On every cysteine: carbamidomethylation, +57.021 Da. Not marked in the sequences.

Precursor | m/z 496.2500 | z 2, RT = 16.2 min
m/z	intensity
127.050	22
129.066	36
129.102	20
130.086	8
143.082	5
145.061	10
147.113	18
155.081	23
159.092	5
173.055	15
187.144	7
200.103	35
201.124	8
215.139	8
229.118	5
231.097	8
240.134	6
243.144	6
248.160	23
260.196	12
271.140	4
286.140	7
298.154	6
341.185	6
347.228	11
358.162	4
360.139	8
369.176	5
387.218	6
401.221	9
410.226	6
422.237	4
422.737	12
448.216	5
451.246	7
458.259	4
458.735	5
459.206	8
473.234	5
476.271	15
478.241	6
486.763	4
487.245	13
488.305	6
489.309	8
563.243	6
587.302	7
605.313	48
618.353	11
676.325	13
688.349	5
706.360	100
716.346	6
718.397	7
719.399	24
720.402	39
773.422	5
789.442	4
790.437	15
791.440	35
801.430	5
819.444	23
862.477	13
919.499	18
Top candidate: GDLTEEVTK
Certainty: 99%
Lower-ranked matches: n/a
Modified residues: none
Formula: C41H70N10O18
Error: -1.5 ppm
Share of listed intensity explained: 49%
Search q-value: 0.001
Observed mass: 990.485 Da
Peak labels:
129.102,y1-H2O
130.086,y1-NH3
145.061,a2
147.113,y1
173.055,b2
187.144,int(LT-CO)
201.124,int(VT)
215.139,int(LT)
229.118,int(DL)
231.097,int(TE)
248.160,y2
286.140,b3
347.228,y3
358.162,int(EEV)
360.139,int(TEE)
369.176,b4-H2O
401.221,y7-H2O 2+
410.226,y7 2+
458.259,y4-H2O
458.735,y8-H2O 2+
459.206,int(DLTE)
476.271,y4
487.245,parent-H2O 2+
587.302,y5-H2O
605.313,y5
688.349,y6-H2O
706.360,y6
801.430,y7-H2O
819.444,y7
Further peaks fit a co-eluting peptide: AGAATEVELK [z=2] - b2 129.066, b3 200.103, y2 260.196, b4 271.140, y4 488.305, y6 718.397

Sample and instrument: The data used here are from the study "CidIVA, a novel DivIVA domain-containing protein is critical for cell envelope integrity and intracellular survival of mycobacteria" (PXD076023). Conditions of this sample: organism: Mycobacterium smegmatis; material: cell lysate immunoprecipitate; treatment: anti-FLAG pull-down; time: 12 h growth. The digesting enzyme was trypsin. The mass spectrometer used was orbitrap, with HCD as the fragmentation method.